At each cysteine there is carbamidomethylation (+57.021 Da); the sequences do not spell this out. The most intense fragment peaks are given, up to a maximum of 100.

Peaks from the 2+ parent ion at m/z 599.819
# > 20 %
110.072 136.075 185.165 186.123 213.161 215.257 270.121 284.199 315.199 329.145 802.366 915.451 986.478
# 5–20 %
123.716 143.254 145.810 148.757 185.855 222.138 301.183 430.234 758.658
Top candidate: IVALGAEDDPAK (0.90)
Intensity explained: 49% | From protein: Glycogen phosphorylase (glgP, P9WMW1) | Protein positions: 364-375 | Organism: Mycobacterium tuberculosis | Observed mass: 1197.623 Da
Assigned peaks:
a2: 185.165
b2: 213.161
b3: 284.199
y3: 315.199
y6-NH3 2+: 329.145
y4: 430.234
y8: 802.366
y9: 915.451
y10: 986.478

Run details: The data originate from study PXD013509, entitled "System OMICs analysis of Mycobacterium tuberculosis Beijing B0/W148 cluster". The sample originates from Mycobacterium tuberculosis. Recorded for this sample: material: cells; medium: Middlebrook 7H9 with OADC; extract: whole-cell lysate, in-gel trypsin digest. The peptides result from digestion with trypsin. Spectra were acquired on Q Exactive.